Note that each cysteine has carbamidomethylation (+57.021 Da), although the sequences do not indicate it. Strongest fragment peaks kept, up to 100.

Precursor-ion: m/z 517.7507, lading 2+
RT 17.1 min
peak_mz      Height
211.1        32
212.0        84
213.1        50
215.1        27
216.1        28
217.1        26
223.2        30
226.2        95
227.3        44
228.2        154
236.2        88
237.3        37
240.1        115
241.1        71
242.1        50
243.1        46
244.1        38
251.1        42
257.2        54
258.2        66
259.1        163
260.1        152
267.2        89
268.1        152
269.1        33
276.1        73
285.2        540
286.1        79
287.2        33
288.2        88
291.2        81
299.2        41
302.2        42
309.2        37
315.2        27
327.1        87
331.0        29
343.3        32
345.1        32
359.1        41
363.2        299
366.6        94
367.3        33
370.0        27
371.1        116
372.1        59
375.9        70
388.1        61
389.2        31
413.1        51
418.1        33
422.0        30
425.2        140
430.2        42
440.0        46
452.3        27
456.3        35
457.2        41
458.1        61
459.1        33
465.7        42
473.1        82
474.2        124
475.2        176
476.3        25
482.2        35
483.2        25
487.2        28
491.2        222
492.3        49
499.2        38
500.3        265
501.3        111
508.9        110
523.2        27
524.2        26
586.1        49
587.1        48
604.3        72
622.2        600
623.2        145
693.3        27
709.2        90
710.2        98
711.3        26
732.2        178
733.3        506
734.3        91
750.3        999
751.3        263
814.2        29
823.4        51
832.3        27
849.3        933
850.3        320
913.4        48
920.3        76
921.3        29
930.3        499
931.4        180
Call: NAVQMQSEK
Est. probability: 99%
Theoretical neutral mass: 1033.4862 Da | Share of listed intensity explained: 55% | From protein: Stage III sporulation protein AH (spoIIIAH, P49785) | Protein positions: 31-39 | Taxon: Bacillus subtilis | Observed mass: 1033.487 Da
Peak labels: 750.3 y6 | 849.3 y7 | 622.2 y5 | 285.2 b3 | 733.3 y6-NH3 | 850.3 y7 isotope | 363.2 y3 | 751.3 y6 isotope | 491.2 y4 | 259.1 y2-NH3 | 268.1 b3-NH3 | 623.2 y5 isotope | 425.2 y7 2+ | 474.2 y4-NH3 | 508.9 prec-H2O 2+ | 734.3 y6-NH3 isotope | 267.2 b3-H2O | 920.3 y8 | 276.1 y2 | 604.3 y5-H2O | 257.2 a3 | 413.1 b4 | 492.3 y4 isotope | 345.1 y3-H2O | 921.3 y8 isotope

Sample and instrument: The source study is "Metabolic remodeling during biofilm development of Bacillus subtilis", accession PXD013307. Organism of origin: Bacillus subtilis subsp. subtilis NCIB 3610 = ATCC 6051 = DSM 10. The sample: strain: NCIB 3610; material: pellicle biofilm cells; time: 32 h. Cleaved with trypsin. These are HCD spectra. Fragments were measured at unit resolution, so match them within 0.5 m/z.